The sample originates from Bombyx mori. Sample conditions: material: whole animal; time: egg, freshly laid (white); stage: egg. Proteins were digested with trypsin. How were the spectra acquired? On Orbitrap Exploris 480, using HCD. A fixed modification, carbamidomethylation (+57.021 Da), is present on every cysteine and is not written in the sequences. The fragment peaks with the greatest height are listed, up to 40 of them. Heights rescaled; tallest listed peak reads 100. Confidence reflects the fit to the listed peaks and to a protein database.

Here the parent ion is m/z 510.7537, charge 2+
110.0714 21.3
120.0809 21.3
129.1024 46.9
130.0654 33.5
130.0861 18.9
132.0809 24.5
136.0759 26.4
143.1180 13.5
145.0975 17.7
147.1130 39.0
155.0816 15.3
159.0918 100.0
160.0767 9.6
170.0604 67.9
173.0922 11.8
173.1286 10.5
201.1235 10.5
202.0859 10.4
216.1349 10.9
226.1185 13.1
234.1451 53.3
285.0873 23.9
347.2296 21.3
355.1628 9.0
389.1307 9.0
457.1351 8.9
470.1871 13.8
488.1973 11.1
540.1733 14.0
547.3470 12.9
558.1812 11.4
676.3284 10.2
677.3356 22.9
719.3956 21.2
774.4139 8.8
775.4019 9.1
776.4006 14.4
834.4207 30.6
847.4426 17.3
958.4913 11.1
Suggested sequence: WDGDTVISK (confident, 99%)
Modifications: none
Calculated monoisotopic mass: 1019.4924 Da
Matched intensity: 42%
Bonds covered: 6 of 8
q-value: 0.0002
Organism: Bombyx mori
Neutral mass: 1019.493 Da
Peak identities:
- 129.1024: y1-H2O+
- 130.0861: y1-NH3+
- 147.1130: y1+
- 159.0918: immonium W
- 216.1349: y2-H2O+
- 234.1451: y2+
- 347.2296: y3+
- 389.1307: int(DGDT)
- 547.3470: y5+
- 719.3956: y7+
- 834.4207: y8+